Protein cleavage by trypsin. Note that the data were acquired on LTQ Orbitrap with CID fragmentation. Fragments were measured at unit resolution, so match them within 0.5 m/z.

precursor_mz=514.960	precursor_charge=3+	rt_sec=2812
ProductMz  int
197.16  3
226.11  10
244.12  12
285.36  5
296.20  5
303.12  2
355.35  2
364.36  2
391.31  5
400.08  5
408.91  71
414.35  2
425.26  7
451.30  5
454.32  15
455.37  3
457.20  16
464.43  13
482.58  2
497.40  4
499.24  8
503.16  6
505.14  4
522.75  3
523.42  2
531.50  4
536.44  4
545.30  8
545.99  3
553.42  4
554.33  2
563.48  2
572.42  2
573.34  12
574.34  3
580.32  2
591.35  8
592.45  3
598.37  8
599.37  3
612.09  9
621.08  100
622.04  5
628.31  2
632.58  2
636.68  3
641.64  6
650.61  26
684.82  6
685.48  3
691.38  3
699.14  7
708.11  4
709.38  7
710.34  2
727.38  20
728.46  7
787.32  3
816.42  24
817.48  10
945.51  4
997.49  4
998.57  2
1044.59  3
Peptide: SSKPVVEPQHPLPK - 0.99
Modifications: none
Chemical formula: C70H115N19O20
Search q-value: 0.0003
Matched peaks: y11^2 (621.08); y7^2 (408.91); b12^2 (650.61); y7 (816.42); b7 (727.38); y12^3 (457.20); y4 (454.32); y8-H2O^2 (464.43); y5-H2O (573.34); y2 (244.12); y7+i (817.48); y2-H2O (226.11); y11-H2O^2 (612.09); y5 (591.35); b6 (598.37); b5 (499.24); b10^2 (545.30); b7-H2O (709.38); y12^2 (684.82); y5^2 (296.20); y8 (945.51); y9 (1044.59); y4+i (455.37); b6+i (599.37); y5+i (592.45); y9^2 (522.75); y10^2 (572.42); b6-H2O (580.32); b7^2 (364.36); b3 (303.12)